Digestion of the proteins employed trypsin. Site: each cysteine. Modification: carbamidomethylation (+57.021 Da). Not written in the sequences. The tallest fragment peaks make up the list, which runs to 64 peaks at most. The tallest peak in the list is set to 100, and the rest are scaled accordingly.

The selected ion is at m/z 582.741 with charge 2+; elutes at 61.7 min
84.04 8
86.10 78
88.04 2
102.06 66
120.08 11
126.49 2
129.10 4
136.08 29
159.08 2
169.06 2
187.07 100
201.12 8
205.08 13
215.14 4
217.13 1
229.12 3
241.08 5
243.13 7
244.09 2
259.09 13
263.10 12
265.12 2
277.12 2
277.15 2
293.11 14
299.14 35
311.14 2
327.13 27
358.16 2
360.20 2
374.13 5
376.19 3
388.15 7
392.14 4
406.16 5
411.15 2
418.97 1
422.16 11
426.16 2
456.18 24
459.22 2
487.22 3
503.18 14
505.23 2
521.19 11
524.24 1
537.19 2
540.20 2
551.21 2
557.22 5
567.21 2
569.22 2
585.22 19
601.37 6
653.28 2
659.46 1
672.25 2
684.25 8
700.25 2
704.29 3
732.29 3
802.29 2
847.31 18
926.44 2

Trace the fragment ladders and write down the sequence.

Neutral mass 1163.467 Da (precursor m/z 582.741, 2+).

We read the b series from the N-terminus, starting from a proton (1.007):
b2 327.13: +326.12 = maybe Y + Y
b3 456.18: +129.05 = E
b4 585.22: +129.04 = E
b5 732.29: +147.07 = F
b6 847.31: +115.02 = D
From the final b ion to the whole peptide (MH+ minus water): 299.15 = possibly L/I + W

The steps fix <gap 326.12>EEFD<gap 299.15>, where a mass stands for residues that they leave open.

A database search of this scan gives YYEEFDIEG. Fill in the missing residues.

YY weighs 326.127, for the gap of 326.12.
IEG weighs 299.148, for the gap of 299.15.
The peptide's calculated mass is 1163.466 Da.

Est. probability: 0.99
Ion assignments:
immonium L/I: 86.10
immonium D: 88.04
immonium E: 102.06
immonium F: 120.08
immonium Y: 136.08
y2-H2O: 187.07
DI-CO internal: 201.12
y2: 205.08
IE-CO internal: 215.14
DI internal: 229.12
EE-H2O internal: 241.08
IE internal: 243.13
EE internal: 259.09
FD internal: 263.10
YE-CO internal: 265.12
EF internal: 277.12
YE internal: 293.11
a2: 299.14
b2: 327.13
DIE internal: 358.16
FDI internal: 376.19
EEF-H2O internal: 388.15
EEF internal: 406.16
YEE internal: 422.16
b3: 456.18
EFDI internal: 505.23
EEFD internal: 521.19
a4: 557.22
b4-H2O: 567.21
YEEF internal: 569.22
b4: 585.22
a5: 704.29
b5: 732.29
b6: 847.31